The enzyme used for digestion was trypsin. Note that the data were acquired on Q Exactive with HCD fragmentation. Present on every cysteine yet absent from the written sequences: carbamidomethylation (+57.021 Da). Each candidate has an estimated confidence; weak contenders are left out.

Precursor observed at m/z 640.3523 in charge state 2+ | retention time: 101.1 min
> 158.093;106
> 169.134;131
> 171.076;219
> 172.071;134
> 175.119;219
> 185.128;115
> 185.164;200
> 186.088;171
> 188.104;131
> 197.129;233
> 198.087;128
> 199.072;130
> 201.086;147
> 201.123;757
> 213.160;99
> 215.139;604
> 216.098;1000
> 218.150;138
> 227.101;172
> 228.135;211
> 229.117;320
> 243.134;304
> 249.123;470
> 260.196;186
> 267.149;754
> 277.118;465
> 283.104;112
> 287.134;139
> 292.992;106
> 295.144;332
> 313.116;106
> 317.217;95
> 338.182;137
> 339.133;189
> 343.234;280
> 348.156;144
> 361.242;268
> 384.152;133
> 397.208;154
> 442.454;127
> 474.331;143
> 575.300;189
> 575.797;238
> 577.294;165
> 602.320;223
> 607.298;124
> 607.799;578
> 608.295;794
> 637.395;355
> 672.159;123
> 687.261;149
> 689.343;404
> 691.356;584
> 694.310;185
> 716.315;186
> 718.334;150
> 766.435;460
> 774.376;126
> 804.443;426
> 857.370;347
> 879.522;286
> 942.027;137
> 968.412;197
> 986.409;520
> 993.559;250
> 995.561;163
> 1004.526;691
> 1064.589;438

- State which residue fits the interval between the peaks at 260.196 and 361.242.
  The spacing comes out at 101.046. That corresponds to threonine (T), residue mass 101.048.

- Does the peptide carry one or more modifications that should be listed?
  The answer is no.

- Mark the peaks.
  260.20 (y2 +LK) | 361.24 (y3 +T) | 474.33 (y4 +L) | 637.40 (y5 +Y) | 766.44 (y6 +E) | 879.52 (y7 +L) | 993.56 (y8 +N) | 1064.59 (y9 +A) | 216.10 (b2 +TN) | 287.13 (b3 +A) | 343.23 (y3-H2O) | 198.09 (b2-H2O) | 199.07 (b2-NH3) | 384.15 (b4-NH3) | 188.10 (a2)

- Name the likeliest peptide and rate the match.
  - TNANLEYLTLK: 0.90

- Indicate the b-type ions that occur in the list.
  b2 and b3.

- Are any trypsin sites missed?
  The peptide contains none.

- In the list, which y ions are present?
  y2, y3, y4, y5, y6, y7, y8 and y9.